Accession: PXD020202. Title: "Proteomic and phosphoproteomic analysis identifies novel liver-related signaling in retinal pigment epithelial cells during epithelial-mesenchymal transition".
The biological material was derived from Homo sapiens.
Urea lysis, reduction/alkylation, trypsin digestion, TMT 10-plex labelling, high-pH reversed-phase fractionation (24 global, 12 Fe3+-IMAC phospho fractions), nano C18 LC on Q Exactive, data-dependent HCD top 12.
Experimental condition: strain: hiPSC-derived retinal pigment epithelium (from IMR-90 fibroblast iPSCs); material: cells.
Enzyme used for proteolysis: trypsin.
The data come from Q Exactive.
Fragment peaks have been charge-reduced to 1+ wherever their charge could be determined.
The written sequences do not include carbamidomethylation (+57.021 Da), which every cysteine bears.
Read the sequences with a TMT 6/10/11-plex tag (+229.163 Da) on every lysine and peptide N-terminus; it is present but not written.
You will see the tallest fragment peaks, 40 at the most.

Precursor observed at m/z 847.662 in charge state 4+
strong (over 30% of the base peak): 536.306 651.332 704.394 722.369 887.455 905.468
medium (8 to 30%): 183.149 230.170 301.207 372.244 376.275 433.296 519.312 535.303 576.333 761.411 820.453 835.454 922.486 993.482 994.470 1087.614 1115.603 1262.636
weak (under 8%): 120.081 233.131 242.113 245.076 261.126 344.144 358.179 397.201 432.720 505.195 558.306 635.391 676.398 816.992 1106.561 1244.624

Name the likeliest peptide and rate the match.
1. AAFGQGSGPIM[Oxidation]LDEVQCTGTEASLADCK, almost certain

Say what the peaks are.
y1+ +K 376.275, y2+ +C 536.306, y3+ +D 651.332, y4+ +A 722.369, y5+ +L 835.454, y6+ +S 922.486, b1+ +A 301.207, b2+ +A 372.244, b3+ +F 519.312, b4+ +G 576.333, b5+ +Q 704.394, b6+ +G 761.411, b8+ +SG 905.468, b10+ +PI 1115.603, b11+ +M[Oxidation] 1262.636, b8-H2O+ 887.455, b11-H2O+ 1244.624, a5+ 676.398, a10+ 1087.614, IM[Oxidation]-CO internal 233.131, SGP internal 242.113, DE internal 245.076, IM[Oxidation] internal 261.126, DEV internal 344.144, PIM[Oxidation] internal 358.179, M[Oxidation]LDE internal 505.195, Imm-F 120.081, cleaved tag 230.170